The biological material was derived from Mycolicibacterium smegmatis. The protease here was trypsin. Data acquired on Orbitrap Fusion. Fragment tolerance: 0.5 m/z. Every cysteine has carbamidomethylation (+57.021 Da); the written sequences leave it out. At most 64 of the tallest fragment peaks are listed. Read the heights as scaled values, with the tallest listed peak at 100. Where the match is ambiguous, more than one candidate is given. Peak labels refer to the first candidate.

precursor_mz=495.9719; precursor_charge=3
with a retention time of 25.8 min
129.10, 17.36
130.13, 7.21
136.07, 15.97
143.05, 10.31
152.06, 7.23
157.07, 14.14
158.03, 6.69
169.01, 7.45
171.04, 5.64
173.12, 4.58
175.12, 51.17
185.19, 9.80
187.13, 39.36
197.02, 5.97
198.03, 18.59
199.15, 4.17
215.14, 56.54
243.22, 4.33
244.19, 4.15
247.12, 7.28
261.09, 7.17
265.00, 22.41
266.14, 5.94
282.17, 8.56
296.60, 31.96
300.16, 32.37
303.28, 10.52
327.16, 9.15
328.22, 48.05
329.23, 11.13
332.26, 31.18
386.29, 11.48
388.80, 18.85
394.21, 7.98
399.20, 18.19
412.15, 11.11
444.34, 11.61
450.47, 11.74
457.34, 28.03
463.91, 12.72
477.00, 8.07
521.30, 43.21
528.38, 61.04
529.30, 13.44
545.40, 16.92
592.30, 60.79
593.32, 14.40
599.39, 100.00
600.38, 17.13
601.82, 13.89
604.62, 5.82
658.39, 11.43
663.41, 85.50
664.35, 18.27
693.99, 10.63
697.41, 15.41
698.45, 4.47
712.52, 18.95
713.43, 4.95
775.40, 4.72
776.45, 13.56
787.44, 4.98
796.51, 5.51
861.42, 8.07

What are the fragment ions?
- y2++, 152.06
- y1-H2O+, 157.07
- b2+, 171.04
- y1+, 175.12
- y2+, 303.28
- b7++, 394.21
- y7++ or y3-NH3+, 399.20
- y8++, 477.00
- y4+ or y9++, 545.40
- b11++, 592.30
- y10++, 601.82
- y11++, 658.39
- y12++, 693.99
- b7+, 787.44
- y7+, 796.51

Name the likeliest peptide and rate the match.
VAILHRPGPELKR, secure

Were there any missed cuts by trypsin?
The missed-cleavage count is 1, with no cut after K12.

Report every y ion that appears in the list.
y1, y2, y7, y8, y10, y11 and y12.